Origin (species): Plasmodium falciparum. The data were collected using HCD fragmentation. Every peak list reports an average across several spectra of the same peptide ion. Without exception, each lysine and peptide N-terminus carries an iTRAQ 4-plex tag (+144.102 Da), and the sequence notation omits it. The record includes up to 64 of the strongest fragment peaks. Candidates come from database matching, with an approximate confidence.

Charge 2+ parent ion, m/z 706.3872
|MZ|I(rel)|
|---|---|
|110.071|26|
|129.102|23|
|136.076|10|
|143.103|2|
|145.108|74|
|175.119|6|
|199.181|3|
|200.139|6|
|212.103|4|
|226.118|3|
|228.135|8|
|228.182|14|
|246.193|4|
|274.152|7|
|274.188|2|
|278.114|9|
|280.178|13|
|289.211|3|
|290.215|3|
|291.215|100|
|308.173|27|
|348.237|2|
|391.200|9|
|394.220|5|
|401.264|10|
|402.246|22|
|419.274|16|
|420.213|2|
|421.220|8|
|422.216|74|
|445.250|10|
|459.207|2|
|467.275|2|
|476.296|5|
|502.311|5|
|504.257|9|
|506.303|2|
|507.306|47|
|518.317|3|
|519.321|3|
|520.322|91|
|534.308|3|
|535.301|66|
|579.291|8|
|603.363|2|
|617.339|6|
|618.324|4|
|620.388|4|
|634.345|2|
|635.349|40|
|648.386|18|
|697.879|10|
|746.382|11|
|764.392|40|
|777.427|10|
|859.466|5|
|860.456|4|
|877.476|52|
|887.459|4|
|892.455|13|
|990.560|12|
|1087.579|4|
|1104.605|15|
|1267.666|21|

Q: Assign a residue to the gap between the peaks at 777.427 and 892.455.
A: Taking the difference yields 115.028, in agreement with aspartate (D), residue mass 115.027.

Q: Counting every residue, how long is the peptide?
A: 9 residues long.

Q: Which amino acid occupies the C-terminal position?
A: K = lysine.

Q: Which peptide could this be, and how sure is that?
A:
* YNILEDTQK (near certain)

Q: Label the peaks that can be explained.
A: 136.076 = imm(Y), 145.108 = whole tag, 200.139 = int. NI-CO, 228.135 = int. NI, 274.188 = y1-NH3, 280.178 = a1, 291.215 = y1, 308.173 = b1, 394.220 = a2, 401.264 = y2-H2O, 402.246 = y2-NH3, 419.274 = y2, 422.216 = b2, 459.207 = int. LEDT, 502.311 = y3-H2O, 507.306 = a3, 520.322 = y3, 535.301 = b3, 617.339 = y4-H2O, 618.324 = y4-NH3, 620.388 = a4, 635.349 = y4, 648.386 = b4, 697.879 = precursor-NH3^2+, 746.382 = y5-H2O, 764.392 = y5, 777.427 = b5, 859.466 = y6-H2O, 860.456 = y6-NH3, 877.476 = y6, 892.455 = b6, 990.560 = y7, 1087.579 = y8-NH3, 1104.605 = y8